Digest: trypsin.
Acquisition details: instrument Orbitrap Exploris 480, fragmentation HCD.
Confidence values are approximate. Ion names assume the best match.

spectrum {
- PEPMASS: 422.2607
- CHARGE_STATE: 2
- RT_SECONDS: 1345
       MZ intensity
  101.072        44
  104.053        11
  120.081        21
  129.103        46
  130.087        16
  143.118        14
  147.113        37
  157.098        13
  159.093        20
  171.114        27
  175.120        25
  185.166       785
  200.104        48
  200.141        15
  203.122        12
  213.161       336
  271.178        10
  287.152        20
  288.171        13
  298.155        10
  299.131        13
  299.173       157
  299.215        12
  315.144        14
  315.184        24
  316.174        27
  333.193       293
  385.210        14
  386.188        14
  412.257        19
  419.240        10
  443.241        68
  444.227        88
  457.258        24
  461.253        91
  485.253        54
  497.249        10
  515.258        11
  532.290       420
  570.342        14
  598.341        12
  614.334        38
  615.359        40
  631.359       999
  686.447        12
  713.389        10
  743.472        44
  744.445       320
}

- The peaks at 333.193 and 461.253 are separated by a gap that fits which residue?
  The separation is 128.060, consistent with glutamine (Q) at residue mass 128.059.

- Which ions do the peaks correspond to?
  {"147.11": "y1", "333.19": "y2", "461.25": "y3", "532.29": "y4", "631.36": "y5", "744.45": "y6", "213.16": "b2", "129.10": "y1-H2O", "130.09": "y1-NH3", "315.18": "y2-H2O", "443.24": "y3-H2O", "444.23": "y3-NH3", "515.26": "y4-NH3", "614.33": "y5-NH3", "185.17": "a2", "143.12": "internal-VA-CO", "171.11": "internal-VA", "200.10": "internal-AQ", "287.15": "internal-QW-CO", "299.17": "internal-VAQ", "315.14": "internal-QW", "412.26": "internal-LVAQ", "485.25": "internal-VAQW", "101.07": "immonium Q", "159.09": "immonium W"}

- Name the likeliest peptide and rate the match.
  1) VLVAQWK [0.99]